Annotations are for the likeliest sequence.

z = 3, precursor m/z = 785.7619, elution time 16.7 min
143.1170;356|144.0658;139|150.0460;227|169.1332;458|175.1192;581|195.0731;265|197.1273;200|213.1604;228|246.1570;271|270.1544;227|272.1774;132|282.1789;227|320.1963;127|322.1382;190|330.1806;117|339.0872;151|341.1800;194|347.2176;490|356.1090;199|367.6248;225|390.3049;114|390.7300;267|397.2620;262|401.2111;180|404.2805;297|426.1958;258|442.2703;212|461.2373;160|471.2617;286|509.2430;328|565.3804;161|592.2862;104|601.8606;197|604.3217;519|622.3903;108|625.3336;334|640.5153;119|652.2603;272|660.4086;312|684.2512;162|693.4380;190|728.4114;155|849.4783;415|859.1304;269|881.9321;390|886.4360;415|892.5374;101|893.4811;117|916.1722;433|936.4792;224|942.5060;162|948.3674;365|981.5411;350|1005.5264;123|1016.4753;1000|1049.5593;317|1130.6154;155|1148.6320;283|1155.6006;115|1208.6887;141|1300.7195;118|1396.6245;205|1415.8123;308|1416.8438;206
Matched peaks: [(175.1192, "y1"), (390.3049, "a1"), (401.2111, "y3"), (622.3903, "b3"), (693.4380, "b4"), (936.4792, "y8"), (1049.5593, "y9"), (1130.6154, "y10-H2O"), (1148.6320, "y10"), (1300.7195, "y12-H2O"), (1415.8123, "y13")]
Candidates, best first:
  [+304.2071]-LFGASC[+57.0215]PVAVLSSFLTPER: 0.90
Molecular formula: C101[13C]7H172N24[15N]2O30S
Theoretical neutral mass: 2354.2629 Da
Residues whose order the peaks leave open: L1-G3, S5-C6, P7-A9, S12-T16, P17-E18

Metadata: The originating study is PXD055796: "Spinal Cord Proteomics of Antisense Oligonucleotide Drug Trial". Source species: Homo sapiens. Sample details: run type: fraction series; material: spinal cord tissue; extract: high-pH reversed-phase peptide fraction; fraction: 55. Peptides were produced with trypsin as the protease. Instrument used: Orbitrap Astral. Fragmentation used: HCD.